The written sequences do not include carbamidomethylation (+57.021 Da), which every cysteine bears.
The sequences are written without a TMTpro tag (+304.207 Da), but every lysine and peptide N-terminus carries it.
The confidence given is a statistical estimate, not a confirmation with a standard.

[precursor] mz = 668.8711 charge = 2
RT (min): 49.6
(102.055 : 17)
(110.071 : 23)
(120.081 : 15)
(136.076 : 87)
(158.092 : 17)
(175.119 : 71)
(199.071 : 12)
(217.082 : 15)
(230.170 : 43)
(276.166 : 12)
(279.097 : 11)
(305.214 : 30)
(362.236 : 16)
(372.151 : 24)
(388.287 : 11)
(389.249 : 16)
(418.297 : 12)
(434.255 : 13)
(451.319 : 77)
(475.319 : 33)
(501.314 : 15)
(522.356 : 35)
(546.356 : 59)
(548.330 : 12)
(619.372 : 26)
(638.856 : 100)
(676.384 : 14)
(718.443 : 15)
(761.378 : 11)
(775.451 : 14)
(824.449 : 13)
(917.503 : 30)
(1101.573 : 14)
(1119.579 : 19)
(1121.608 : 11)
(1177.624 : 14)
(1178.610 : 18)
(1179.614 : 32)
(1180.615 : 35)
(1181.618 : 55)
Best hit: DSLSEAAALR
ID confidence: 90%
Modified residues: only the fixed ones
Monoisotopic mass: 1335.7319 Da
Precursor mass error: -3.2 ppm
Bonds covered: 3 of 9
Residues whose order the peaks leave open: S2-E5, A6-L9
Matched peaks:
* 175.119 = y1 +R
* 501.314 = y5
* 917.503 = y9
* 158.092 = y1-NH3
* 102.055 = Imm-E
* 305.214 = intact tag

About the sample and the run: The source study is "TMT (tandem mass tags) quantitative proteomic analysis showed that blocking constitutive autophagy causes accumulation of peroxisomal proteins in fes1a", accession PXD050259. Sample origin: Arabidopsis thaliana. Sample conditions: material: seedlings; medium: MS solid medium. Digested with trypsin. Fragmentation: HCD; instrument: Q Exactive HF.